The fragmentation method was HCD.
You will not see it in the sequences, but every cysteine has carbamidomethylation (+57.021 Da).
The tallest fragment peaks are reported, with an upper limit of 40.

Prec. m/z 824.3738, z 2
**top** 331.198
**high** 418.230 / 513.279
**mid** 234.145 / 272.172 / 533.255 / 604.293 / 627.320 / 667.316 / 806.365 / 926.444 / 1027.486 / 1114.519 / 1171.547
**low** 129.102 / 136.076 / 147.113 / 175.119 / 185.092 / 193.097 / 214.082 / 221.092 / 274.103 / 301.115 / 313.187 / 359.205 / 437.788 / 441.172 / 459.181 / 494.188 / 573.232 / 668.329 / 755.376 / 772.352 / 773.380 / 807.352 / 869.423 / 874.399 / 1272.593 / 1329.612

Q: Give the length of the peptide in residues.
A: A total of 18 residues.

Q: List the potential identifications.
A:
- SGSSGTGSTGNQNPGSPR	almost certain, 99%

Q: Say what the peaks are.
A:
m/z 513.279: y5
m/z 1171.547: y12
m/z 627.320: y6
m/z 272.172: y2
m/z 926.444: y9
m/z 1027.486: y10
m/z 1114.519: y11
m/z 1272.593: y13
m/z 755.376: y7
m/z 869.423: y8
m/z 459.181: b6-18
m/z 175.119: y1
m/z 1329.612: y14
m/z 301.115: b4-18
m/z 359.205: y3
m/z 214.082: b3-18

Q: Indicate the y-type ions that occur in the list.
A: y1, y2, y3, y5, y6, y7, y8, y9, y10, y11, y12, y13 and y14.

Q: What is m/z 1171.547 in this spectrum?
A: The annotation at m/z 1171.547 is y12, which stands for the last 12 residues (GSTGNQNPGSPR), charge 1+.

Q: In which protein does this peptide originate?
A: Fibrinogen alpha chain (FGA, P02671), residues 336 to 353.